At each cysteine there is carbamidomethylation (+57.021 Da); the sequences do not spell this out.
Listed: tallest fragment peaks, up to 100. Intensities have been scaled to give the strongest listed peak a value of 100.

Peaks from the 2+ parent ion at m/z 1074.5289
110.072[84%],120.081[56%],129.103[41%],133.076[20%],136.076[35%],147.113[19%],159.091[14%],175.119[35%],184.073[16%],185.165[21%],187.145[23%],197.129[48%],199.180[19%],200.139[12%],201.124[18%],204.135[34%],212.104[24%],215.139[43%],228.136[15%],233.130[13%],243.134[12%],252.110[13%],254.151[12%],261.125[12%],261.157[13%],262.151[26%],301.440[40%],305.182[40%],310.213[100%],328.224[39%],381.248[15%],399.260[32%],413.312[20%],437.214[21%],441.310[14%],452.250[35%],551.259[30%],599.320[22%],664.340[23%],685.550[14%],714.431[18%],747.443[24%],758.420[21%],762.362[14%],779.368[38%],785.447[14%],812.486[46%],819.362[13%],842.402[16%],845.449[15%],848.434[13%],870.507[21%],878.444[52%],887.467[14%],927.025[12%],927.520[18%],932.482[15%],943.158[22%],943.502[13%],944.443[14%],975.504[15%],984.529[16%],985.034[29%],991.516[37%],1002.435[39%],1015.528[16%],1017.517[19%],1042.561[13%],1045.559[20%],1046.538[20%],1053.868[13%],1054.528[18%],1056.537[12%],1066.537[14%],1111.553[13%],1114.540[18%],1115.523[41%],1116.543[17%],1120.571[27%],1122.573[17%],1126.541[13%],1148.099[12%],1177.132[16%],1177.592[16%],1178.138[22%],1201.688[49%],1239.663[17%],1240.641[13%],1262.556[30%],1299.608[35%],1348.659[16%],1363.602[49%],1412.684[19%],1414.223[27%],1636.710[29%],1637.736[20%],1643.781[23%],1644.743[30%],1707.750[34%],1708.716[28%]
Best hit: ITLIACITM(+15.99)LCNEFFTGK (0.99)
Elemental formula: C95H154N22O28S3
Monoisotopic mass: 2147.0465 Da
Mass error: -1.5 ppm
Cleavages seen: 14 of 17
Protein's organism: Danio rerio
Peptide ends: one end was not made by the enzyme
Assigned peaks:
| m/z | ion |
|---|---|
| 147.113 | y1 |
| 204.135 | y2 |
| 305.182 | y3 |
| 452.250 | y4 |
| 599.320 | y5 |
| 842.402 | y7 |
| 1002.435 | y8 |
| 1115.523 | y9 |
| 1262.556 | y10 |
| 1363.602 | y11 |
| 1636.710 | y13 |
| 1707.750 | y14 |
| 215.139 | b2 |
| 328.224 | b3 |
| 441.310 | b4 |
| 129.103 | y1-H2O |
| 1299.608 | y11-CH4SO |
| 1412.684 | y12-CH4SO |
| 197.129 | b2-H2O |
| 310.213 | b3-H2O |
| 1015.528 | b9-H2O |
| 187.145 | a2 |
| 413.312 | a4 |
| 399.260 | int TLIA |
| 120.081 | imm(F) |

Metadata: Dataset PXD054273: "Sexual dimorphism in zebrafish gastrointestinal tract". The sample is from Danio rerio. Sample conditions: material: gastrointestinal tract. For digestion, trypsin was used. Acquired on Q Exactive HF with HCD.